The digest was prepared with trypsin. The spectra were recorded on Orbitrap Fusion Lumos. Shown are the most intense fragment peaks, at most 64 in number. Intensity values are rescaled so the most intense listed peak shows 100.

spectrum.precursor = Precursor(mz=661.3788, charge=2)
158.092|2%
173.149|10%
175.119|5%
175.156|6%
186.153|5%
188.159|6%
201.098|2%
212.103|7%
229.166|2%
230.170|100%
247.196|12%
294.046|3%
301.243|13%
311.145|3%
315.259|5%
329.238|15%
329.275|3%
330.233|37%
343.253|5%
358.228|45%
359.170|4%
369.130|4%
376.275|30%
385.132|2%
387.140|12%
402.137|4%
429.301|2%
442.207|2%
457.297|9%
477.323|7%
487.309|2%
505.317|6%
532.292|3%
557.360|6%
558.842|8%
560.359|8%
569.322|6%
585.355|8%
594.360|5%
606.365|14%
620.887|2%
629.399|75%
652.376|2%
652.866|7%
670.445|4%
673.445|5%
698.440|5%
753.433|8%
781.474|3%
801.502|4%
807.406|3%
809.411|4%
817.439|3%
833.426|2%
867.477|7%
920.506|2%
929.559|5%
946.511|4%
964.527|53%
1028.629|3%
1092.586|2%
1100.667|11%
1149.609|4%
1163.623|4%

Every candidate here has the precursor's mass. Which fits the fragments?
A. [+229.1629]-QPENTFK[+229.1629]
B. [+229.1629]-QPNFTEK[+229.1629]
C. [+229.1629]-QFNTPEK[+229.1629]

Candidate B. Matched b and y ion counts: 4 for A, 9 for B and 5 for C.

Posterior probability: 0.99
Fragment annotation:
| m/z | ion |
|---|---|
| 376.275 | y1 |
| 505.317 | y2 |
| 606.365 | y3 |
| 753.433 | y4 |
| 867.477 | y5 |
| 964.527 | y6 |
| 358.228 | b1 |
| 569.322 | b3 |
| 817.439 | b5 |
| 487.309 | y2-H2O |
| 946.511 | y6-H2O |
| 330.233 | a1 |
| 652.376 | prec-H2O++ |
| 652.866 | prec-NH3++ |
| 359.170 | internal PNF |
| 230.170 | whole tag |